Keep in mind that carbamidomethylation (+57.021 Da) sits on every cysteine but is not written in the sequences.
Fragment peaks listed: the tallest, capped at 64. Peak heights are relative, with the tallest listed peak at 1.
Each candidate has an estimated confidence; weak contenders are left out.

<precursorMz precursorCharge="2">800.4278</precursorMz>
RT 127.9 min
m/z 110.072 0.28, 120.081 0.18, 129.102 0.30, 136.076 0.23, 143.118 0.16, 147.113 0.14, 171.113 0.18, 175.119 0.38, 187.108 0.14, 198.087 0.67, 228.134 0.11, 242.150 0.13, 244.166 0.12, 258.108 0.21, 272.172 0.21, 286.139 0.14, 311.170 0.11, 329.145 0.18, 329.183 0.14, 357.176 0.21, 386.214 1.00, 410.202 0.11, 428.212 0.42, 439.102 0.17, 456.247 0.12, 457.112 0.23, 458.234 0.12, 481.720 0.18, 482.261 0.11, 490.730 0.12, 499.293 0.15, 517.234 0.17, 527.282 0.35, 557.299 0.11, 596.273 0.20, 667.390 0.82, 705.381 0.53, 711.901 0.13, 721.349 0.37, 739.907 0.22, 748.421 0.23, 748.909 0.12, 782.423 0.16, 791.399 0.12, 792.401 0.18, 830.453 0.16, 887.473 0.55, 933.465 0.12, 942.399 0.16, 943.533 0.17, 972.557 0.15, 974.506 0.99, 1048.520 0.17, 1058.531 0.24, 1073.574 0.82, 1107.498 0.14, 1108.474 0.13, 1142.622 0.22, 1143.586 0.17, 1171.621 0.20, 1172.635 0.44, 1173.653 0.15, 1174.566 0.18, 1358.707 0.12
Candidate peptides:
1. VAAGEVVSGYPAIPNR (confidence 0.99)
Mods: none; Elemental formula: C71H114N20O22; Explained intensity: 49%; Neutral mass: 1598.841 Da; Order not shown by the fragments: V1-A2, G4-E5, P11-I13, P14-N15
Explained peaks:
m/z 110.072 0.28 (n/a), 120.081 0.18 (n/a), 129.102 0.30 (n/a), 136.076 0.23 (Y immonium), 143.118 0.16 (a2), 147.113 0.14 (n/a), 171.113 0.18 (b2), 175.119 0.38 (y1), 187.108 0.14 (int VS), 198.087 0.67 (n/a), 228.134 0.11 (n/a), 242.150 0.13 (b3), 244.166 0.12 (n/a), 258.108 0.21 (int AGE), 272.172 0.21 (n/a), 286.139 0.14 (int GEV), 311.170 0.11 (n/a), 329.145 0.18 (int AAGE), 329.183 0.14 (n/a), 357.176 0.21 (int AGEV), 386.214 1.00 (y3), 410.202 0.11 (b5-H2O), 428.212 0.42 (b5), 439.102 0.17 (n/a), 456.247 0.12 (n/a), 457.112 0.23 (n/a), 458.234 0.12 (n/a), 481.720 0.18 (n/a), 482.261 0.11 (n/a), 490.730 0.12 (n/a), 499.293 0.15 (n/a), 517.234 0.17 (n/a), 527.282 0.35 (b6), 557.299 0.11 (n/a), 596.273 0.20 (n/a), 667.390 0.82 (y6), 705.381 0.53 (n/a), 711.901 0.13 (n/a), 721.349 0.37 (n/a), 739.907 0.22 (n/a), 748.421 0.23 (n/a), 748.909 0.12 (n/a), 782.423 0.16 (n/a), 791.399 0.12 (n/a), 792.401 0.18 (n/a), 830.453 0.16 (y7), 887.473 0.55 (y8), 933.465 0.12 (b10), 942.399 0.16 (n/a), 943.533 0.17 (n/a), 972.557 0.15 (n/a), 974.506 0.99 (y9), 1048.520 0.17 (n/a), 1058.531 0.24 (n/a), 1073.574 0.82 (y10), 1107.498 0.14 (n/a), 1108.474 0.13 (n/a), 1142.622 0.22 (n/a), 1143.586 0.17 (n/a), 1171.621 0.20 (n/a), 1172.635 0.44 (y11), 1173.653 0.15 (n/a), 1174.566 0.18 (n/a), 1358.707 0.12 (y13)

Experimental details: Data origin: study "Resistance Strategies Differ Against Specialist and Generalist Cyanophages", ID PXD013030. The study examines how naturally resistant marine Synechococcus cyanobacteria resist infection by specialist and generalist cyanophages, and whether resistance acts outside the cell (blocking entry) or inside it (arrest during infection). Proteomics was run on cyanobacterial cultures infected with cyanophages, plus an uninfected culture. Conditions of this sample: organism: Synechococcus; treatment: cyanophage infection. The sample was digested using trypsin. Peptides were fragmented with HCD and the spectra were recorded on Q Exactive.